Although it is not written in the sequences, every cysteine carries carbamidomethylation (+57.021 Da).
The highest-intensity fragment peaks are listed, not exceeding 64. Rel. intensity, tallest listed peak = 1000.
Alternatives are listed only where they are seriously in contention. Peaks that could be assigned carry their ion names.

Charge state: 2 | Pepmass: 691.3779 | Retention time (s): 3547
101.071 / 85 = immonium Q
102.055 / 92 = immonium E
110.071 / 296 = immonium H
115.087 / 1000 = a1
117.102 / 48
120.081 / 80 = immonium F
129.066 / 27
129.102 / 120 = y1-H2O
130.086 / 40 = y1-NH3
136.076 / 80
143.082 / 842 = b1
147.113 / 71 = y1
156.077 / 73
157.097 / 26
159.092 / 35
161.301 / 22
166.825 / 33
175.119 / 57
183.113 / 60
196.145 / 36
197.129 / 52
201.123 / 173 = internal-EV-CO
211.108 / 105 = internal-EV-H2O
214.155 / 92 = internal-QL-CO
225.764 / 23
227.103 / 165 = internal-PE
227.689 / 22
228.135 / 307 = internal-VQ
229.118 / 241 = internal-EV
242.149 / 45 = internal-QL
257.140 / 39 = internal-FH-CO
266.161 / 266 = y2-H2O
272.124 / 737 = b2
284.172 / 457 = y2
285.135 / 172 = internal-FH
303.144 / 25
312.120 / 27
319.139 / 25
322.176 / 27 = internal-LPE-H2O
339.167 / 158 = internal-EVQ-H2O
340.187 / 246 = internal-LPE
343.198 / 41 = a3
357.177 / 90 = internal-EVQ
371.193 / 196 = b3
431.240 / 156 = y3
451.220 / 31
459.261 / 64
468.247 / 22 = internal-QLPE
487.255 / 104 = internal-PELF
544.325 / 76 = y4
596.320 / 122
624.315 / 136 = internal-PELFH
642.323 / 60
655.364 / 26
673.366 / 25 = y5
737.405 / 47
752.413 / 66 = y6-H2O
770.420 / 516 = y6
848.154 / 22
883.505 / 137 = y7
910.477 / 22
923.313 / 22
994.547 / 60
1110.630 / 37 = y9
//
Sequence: [Carbamyl]-VEVQLPELFHK (prob. 99%)
Formula: C64H100N16O18
Matched intensity: 87%
Cleavages seen: 10 of 10
Observed mass: 1380.741 Da
Residues whose order the peaks leave open: none

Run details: Source species: Homo sapiens. Sample conditions: clinical group: histologically normal; time: adult; material: monocytes; extract: basic reversed-phase peptide fractionation; method: basic reversed-phase fractionation, LTQ Orbitrap Velos; fraction: 19. Proteins were subjected to digestion with trypsin. Ion dissociation was performed by HCD.